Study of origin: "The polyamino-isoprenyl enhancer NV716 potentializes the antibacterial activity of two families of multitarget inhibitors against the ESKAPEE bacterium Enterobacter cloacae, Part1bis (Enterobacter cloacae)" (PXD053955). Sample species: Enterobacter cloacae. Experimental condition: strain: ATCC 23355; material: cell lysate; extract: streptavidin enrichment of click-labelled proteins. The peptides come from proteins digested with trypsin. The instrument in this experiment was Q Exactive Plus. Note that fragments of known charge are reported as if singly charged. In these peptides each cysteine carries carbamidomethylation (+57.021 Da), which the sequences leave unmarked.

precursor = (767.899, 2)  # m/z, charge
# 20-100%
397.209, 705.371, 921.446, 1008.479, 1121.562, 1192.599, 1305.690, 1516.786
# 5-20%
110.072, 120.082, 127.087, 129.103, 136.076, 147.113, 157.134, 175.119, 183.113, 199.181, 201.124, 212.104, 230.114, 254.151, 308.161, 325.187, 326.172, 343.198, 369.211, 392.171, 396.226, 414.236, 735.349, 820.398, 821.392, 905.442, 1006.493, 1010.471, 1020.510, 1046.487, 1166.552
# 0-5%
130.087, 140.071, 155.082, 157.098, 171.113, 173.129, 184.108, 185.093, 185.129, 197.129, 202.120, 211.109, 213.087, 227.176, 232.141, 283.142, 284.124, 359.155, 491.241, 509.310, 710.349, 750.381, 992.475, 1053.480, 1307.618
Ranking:
1. QTLAISTDTLVCGR (high)
Mods: only the fixed ones
Monoisotopic mass: 1533.7821 Da
Backbone bonds with an ion: 11 of 13
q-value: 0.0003
Protein match: Thiamine-monophosphate kinase (thiL, A0A7H8UL43)
Position in protein: 40-53
Protein's organism: Enterobacter cloacae
Observed mass: 1533.783 Da
Peak labels:
175.119: y1
232.141: y2
392.171: y3
491.241: y4
705.371: y6
820.398: y7
921.446: y8
1008.479: y9
1121.562: y10
1192.599: y11
1305.690: y12
230.114: b2
343.198: b3
414.236: b4
212.104: b2-H2O
213.087: b2-NH3
325.187: b3-H2O
326.172: b3-NH3
396.226: b4-H2O
397.209: b4-NH3
509.310: b5-H2O
202.120: a2
157.134: internal LA-CO
173.129: internal IS-CO
183.113: internal IS-H2O
185.129: internal LA
201.124: internal IS